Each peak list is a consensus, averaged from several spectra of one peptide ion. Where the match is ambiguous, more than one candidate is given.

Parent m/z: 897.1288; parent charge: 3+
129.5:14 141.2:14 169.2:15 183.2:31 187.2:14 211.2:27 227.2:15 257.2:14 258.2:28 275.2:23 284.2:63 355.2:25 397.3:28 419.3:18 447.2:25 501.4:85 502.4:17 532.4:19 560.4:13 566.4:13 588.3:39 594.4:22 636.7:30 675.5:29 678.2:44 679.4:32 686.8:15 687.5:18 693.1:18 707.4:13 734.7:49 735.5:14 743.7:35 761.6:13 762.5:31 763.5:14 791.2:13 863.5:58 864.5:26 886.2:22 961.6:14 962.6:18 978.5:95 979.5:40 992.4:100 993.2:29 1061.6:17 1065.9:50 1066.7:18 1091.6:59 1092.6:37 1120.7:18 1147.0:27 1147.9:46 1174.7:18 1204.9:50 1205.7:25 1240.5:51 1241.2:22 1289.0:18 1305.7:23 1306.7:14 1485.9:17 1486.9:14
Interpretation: LPADYFPDRVPITIIDTSSSPEQK
Confidence in the match: secure, 99%
Modified residues: none
Molecular formula: C121H189N29O40
Calculated monoisotopic mass: 2688.3647 Da
Bond coverage: 19 of 23
Residues the ladder does not order: P7-D8, R9-V10, P21-E22, Q23-K24
Explained peaks: a2 = 183.2, b2 = 211.2, y2-H2O = 257.2, y2-NH3 = 258.2, y2 = 275.2, b4 = 397.3, y4 = 501.4, y4+i = 502.4, a5 = 532.4, b5 = 560.4, y5 = 588.3, b11²⁺ = 636.7, y6 = 675.5, b12²⁺ = 693.1, b6 = 707.4, b13-H2O²⁺ = 734.7, b13²⁺ = 743.7, y7 = 762.5, y7+i = 763.5, b14-H2O²⁺ = 791.2, y8 = 863.5, y8+i = 864.5, y16²⁺ = 886.2, y9-NH3 = 961.6, y9 = 978.5, y9+i = 979.5, y18²⁺ = 992.4, y19²⁺ = 1065.9, y10 = 1091.6, y10+i = 1092.6, y20²⁺ = 1147.0, b10 = 1174.7, y21²⁺ = 1204.9, y22²⁺ = 1240.5, y23²⁺ = 1289.0, y12 = 1305.7, y12+i = 1306.7, b13 = 1485.9, b13+i = 1486.9

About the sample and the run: The sample derives from Zea mays. Fragmentation = HCD. Expect fragment mass errors of up to 0.5 m/z.